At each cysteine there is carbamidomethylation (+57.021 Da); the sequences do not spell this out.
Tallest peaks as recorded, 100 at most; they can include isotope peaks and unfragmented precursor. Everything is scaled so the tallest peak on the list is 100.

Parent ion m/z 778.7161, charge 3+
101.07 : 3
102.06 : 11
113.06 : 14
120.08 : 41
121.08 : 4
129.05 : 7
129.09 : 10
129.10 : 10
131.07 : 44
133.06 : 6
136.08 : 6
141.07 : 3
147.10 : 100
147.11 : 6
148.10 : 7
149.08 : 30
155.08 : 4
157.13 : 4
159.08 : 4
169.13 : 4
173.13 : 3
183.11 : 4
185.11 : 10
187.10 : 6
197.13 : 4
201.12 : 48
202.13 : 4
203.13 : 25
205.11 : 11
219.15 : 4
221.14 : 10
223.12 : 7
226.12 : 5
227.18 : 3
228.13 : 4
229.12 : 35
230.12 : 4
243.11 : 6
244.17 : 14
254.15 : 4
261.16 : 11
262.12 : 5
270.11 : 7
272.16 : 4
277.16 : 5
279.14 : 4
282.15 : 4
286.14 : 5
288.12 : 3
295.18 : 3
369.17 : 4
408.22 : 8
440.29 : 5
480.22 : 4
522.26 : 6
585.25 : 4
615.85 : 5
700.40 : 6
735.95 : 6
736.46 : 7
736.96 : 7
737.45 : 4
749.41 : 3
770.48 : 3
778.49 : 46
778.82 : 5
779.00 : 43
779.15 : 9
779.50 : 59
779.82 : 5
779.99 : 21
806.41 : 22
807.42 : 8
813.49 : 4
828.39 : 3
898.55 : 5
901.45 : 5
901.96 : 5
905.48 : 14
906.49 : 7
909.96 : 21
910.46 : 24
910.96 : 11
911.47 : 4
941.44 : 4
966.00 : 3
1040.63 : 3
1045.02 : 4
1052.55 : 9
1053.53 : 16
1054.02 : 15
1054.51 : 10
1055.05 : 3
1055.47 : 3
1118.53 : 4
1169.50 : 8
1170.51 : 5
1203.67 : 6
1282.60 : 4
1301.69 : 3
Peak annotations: 147.11: y1 +K, 261.16: y2 +N, 408.22: y3 +F, 522.26: y4 +N, 806.41: y7 +GNL, 905.48: y8 +V, 1052.55: y9 +F, 1053.53: y19++, 229.12: b2 +VE, 286.14: b3 +G, 1055.47: b10, 1169.50: b11 +N, 1282.60: b12 +L, 129.10: y1-H2O, 369.17: b4-H2O, 201.12: a2, 270.11: int. EGT-H2O, 288.12: int. EGT, 102.06: imm E, 120.08: imm F, 121.08: imm F iso1, 202.13: a2 iso1, 230.12: b2 iso1, 807.42: y7 iso1, 906.49: y8 iso1, 1170.51: b11 iso1
Peptide matches:
1) VEGTEPTTAFNLFVGNLNFNK + a sodium ion in place of a proton (+21.982 Da) (site open) | 0.90
Source protein: Nucleolin (NCL, P19338)
Position in protein: 298-318
Protein's organism: Homo sapiens

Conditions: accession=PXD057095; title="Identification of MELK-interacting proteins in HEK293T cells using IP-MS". Sample from Homo sapiens. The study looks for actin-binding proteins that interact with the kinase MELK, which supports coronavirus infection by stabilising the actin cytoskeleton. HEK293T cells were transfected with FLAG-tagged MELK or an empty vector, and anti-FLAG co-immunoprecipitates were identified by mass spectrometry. Experimental condition: strain: HEK293T; material: cell lysate; extract: anti-FLAG immunoprecipitate, 3×FLAG peptide eluate; time: 48 h after transfection. Digested with trypsin. Spectra were recorded on Q Exactive HF using HCD fragmentation.